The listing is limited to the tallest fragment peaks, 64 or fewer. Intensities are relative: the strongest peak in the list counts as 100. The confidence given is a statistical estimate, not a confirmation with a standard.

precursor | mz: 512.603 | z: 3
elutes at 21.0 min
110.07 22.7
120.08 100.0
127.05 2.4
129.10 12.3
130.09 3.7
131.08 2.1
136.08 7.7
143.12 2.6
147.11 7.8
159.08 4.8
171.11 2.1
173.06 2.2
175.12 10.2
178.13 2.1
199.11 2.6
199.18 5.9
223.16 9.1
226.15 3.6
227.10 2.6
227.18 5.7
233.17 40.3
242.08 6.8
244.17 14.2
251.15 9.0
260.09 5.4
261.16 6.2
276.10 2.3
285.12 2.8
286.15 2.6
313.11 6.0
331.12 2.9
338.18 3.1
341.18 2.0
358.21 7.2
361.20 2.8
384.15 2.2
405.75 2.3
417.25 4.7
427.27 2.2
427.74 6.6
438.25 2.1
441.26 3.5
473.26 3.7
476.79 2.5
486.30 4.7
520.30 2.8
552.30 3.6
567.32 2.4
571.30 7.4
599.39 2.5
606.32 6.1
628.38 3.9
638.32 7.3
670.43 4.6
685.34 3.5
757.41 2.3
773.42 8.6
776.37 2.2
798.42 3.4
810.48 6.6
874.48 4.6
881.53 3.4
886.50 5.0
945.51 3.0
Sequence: FLGDSAAGM(ox)AIKNPK
Est. probability: 0.99
Modified residues: oxidation on M9 | Chemical formula: C67H110N18O21S | Monoisotopic mass: 1534.7814 Da | Intensity explained: 65% | Bonds covered: 10 of 14 | Source protein: Hypoxia up-regulated protein 1 (Hyou1, Q9JKR6) | Location: 80-94 | Taxon: Mus musculus | Observed mass: 1534.787 Da | Stretches of unproven order: F1-L2, G3-D4, S5-A6, G8-M9
Annotation:
mz,ion
120.08,imm F
129.10,y1-H2O
130.09,y1-NH3
131.08,int(SA-CO)
143.12,int(LG-CO)
147.11,y1
159.08,int(SA)
171.11,int(LG)
173.06,int(GD)
226.15,y2-H2O
233.17,a2
242.08,int(GDS-H2O)
244.17,y2
260.09,int(GDS)
261.16,b2
276.10,int(AGM(ox))
331.12,int(GDSA)
341.18,y3-NH3
358.21,y3
427.27,int(AIKN)
441.26,y9-CH4SO²⁺
473.26,y9²⁺
486.30,y4
520.30,y11-CH4SO²⁺
552.30,y11²⁺
599.39,y5
606.32,y13-CH4SO²⁺
638.32,y13²⁺
670.43,y6
810.48,y8-CH4SO
874.48,y8
881.53,y9-CH4SO
945.51,y9

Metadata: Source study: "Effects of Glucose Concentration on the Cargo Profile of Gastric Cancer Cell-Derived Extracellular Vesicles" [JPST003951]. Origin (species): Mus musculus. Conditions of this sample: strain: GAN-KP gastric cancer cells; material: extracellular vesicles from conditioned medium. The digest was prepared with trypsin. These spectra were measured on Q Exactive.